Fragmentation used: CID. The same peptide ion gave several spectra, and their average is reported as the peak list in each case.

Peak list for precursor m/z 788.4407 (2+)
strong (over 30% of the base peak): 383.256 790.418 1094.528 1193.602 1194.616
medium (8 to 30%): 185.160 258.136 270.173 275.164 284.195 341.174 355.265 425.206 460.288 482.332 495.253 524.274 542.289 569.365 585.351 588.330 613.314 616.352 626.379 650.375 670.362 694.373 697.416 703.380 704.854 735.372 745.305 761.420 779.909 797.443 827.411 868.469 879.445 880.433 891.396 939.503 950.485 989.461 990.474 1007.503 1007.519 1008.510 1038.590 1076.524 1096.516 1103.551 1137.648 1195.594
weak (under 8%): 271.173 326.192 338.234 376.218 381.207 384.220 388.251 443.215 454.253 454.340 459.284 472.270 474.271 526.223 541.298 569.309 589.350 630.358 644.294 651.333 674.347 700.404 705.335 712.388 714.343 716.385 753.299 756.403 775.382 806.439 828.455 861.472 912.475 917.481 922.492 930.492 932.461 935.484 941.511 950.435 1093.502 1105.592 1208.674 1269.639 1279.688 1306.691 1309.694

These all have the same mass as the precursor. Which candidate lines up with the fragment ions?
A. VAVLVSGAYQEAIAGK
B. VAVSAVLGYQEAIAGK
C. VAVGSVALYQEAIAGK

VAVLVSGAYQEAIAGK, labeled A. How many b and y ions match? 18 for A, 10 for B and 10 for C.

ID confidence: confident, 99%
Identified fragments:
y11 1094.528
b4 383.256
y12 isotope 1194.616
y12 1193.602
y10-NH3 990.474
y8 879.445
AVL internal 284.195
y8 isotope 880.433
b8 697.416
y6 588.330
b3 270.173
b5 482.332
y10 1007.519
a4 355.265
b7 626.379
y14++ 703.380
y3 275.164
b6 569.365
y14-H2O++ 694.373
parent-NH3++ 779.909
y3-NH3 258.136
y10-H2O++ 495.253
y9 950.485
y11-H2O 1076.524
y13 1306.691
y4 388.251
y7 716.385
y5 459.284
y9-H2O 932.461
a5 454.340